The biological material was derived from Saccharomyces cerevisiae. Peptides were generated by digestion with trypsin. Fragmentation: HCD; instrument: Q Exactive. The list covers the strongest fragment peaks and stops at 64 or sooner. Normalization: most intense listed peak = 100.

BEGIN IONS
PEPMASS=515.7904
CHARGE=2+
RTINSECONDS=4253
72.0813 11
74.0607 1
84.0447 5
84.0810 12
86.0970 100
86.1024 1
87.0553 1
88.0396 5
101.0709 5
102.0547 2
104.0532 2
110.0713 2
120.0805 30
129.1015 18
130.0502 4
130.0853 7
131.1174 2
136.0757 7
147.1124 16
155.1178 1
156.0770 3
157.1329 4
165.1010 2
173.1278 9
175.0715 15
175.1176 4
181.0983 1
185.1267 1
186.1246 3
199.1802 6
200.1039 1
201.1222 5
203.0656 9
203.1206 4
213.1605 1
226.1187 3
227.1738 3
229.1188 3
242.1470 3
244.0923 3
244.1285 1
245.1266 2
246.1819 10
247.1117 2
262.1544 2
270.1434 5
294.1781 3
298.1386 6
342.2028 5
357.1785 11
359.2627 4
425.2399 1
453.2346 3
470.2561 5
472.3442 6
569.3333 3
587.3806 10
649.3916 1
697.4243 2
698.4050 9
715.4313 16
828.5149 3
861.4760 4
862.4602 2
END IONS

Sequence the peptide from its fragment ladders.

The uncharged mass of the precursor at m/z 515.7904 (2+) is 1029.566 Da.

Take water plus a proton (19.018) as the start and read the y series from the C-terminus:
y1 147.1124: +128.0946 = K
y2 246.1819: +99.0695 = V
y3 359.2627: +113.0808 = L/I
y4 472.3442: +113.0815 = L/I
y5 587.3806: +115.0364 = D
y6 715.4313: +128.0507 = Q
y7 828.5149: +113.0836 = L/I
Remaining mass between the last y ion and MH+: 202.06 = a gap (could be A + M, or D + S, in either order)

What the steps support is {202.06}LQDLLVK; they leave the rest open. I and L are not distinguished.

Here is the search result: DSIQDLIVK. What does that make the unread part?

- DS: calculated 202.059, observed 202.06
The peptide's calculated mass is 1029.571 Da.

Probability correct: 99%
Ion assignments: 147.1124: y1, 246.1819: y2, 359.2627: y3, 472.3442: y4, 587.3806: y5, 715.4313: y6, 828.5149: y7, 203.0656: b2, 129.1015: y1-H2O, 130.0853: y1-NH3, 697.4243: y6-H2O, 698.4050: y6-NH3, 298.1386: b3-H2O, 88.0396: a1, 175.0715: a2, 173.1278: internal SI-CO, 199.1802: internal LI-CO, 201.1222: internal SI, 213.1605: internal IV, 227.1738: internal LI, 229.1188: internal DL, 242.1470: internal IQ, 244.0923: internal QD, 342.2028: internal DLI, 357.1785: internal IQD, 470.2561: internal IQDL, 72.0813: Imm-V, 84.0447: Imm-Q-NH3, 84.0810: Imm-K-NH3, 86.0970: Imm-L/I, 101.0709: Imm-Q